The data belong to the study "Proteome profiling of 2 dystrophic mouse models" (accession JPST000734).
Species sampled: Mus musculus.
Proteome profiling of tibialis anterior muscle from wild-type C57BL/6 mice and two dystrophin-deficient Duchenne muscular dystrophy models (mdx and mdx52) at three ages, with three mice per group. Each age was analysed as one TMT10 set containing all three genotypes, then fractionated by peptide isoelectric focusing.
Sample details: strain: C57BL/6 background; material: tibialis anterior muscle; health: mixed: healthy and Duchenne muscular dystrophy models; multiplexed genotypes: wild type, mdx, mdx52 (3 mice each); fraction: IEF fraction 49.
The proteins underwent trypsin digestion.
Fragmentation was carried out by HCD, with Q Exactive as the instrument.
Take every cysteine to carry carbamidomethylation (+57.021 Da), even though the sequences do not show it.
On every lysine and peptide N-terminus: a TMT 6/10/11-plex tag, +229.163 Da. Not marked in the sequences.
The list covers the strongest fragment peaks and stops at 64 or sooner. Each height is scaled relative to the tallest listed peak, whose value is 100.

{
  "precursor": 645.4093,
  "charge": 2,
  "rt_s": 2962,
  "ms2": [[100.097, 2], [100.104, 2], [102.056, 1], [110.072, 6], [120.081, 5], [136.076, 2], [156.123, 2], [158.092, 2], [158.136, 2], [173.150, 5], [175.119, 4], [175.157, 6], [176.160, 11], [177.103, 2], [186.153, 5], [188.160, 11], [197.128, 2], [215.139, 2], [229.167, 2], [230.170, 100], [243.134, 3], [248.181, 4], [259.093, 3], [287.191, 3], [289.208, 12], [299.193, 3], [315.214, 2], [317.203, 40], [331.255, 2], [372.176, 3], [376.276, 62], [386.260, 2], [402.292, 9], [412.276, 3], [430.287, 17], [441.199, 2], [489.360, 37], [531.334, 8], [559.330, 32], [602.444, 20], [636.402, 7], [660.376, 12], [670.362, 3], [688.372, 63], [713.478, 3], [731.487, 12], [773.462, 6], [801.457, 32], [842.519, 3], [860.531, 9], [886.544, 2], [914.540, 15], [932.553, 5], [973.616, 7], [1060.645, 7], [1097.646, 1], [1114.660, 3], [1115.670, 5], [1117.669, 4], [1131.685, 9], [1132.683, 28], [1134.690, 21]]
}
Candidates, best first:
1) SLEELIK, probability 90%
2) SLEEILK, probability 5%
Mods: only the fixed ones
Explained intensity: 76%
Bond coverage: 6 of 6
Neutral mass: 1288.804 Da
Order not shown by the fragments: none
Peak labels (best match): immonium E at 102.06 | int LE-CO at 215.14 | whole tag at 230.17 | int LE at 243.13 | int EE at 259.09 | a1+ at 289.21 | b1+ at 317.20 | int LEE at 372.18 | y1+ at 376.28 | a2+ at 402.29 | b2-H2O+ at 412.28 | b2+ at 430.29 | y2+ at 489.36 | a3+ at 531.33 | b3+ at 559.33 | y3+ at 602.44 | precursor-H2O++ at 636.40 | a4+ at 660.38 | b4-H2O+ at 670.36 | b4+ at 688.37 | y4-H2O+ at 713.48 | y4+ at 731.49 | a5+ at 773.46 | b5+ at 801.46 | y5-H2O+ at 842.52 | y5+ at 860.53 | a6+ at 886.54 | b6+ at 914.54 | y6+ at 973.62